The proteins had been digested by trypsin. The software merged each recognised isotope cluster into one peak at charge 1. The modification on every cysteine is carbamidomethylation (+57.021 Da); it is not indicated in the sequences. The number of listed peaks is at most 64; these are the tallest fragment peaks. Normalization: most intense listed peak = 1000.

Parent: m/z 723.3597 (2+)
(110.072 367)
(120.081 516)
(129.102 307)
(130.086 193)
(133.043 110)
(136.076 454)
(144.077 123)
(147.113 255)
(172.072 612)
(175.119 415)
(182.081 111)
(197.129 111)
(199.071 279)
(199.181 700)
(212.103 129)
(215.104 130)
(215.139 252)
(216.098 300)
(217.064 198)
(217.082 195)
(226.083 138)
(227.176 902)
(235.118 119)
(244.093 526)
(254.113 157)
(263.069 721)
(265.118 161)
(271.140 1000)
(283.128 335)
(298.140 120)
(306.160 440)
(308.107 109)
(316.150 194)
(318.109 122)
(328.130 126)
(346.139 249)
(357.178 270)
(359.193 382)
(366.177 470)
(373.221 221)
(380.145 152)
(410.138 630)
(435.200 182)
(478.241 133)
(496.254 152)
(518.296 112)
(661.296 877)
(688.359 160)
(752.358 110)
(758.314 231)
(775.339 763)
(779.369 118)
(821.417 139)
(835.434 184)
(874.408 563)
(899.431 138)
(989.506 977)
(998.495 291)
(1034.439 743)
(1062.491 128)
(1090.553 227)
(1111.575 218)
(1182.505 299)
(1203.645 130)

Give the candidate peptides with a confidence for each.
NGVIYFSM[+15.9949]GSNLK, probability 0.99

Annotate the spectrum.
120.081 [imm. F]; 129.102 [y1-18]; 130.086 [y1-17]; 136.076 [imm. Y]; 144.077 [a2]; 147.113 [y1]; 172.072 [b2]; 254.113 [b3-17]; 271.140 [b3]; 518.296 [y5]; 688.359 [y7-64]; 752.358 [y7]; 835.434 [y8-64]; 899.431 [y8]; 998.495 [y9-64]; 1062.491 [y9]; 1111.575 [y10-64]

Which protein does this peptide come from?
LOW QUALITY PROTEIN: uncharacterized protein LOC118277900 (LOC118277900, A0A9R0DYU8, Spodoptera frugiperda), residues 294 to 306; it is shared, with other genes numbering 14.

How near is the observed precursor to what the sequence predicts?
Calculated m/z: 723.3583; error: +1.9 ppm.

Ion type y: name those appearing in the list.
y1, y5, y7, y8 and y9.

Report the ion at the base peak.
m/z 271.140, ion b3, the first 3 residues (NGV), charge 1+.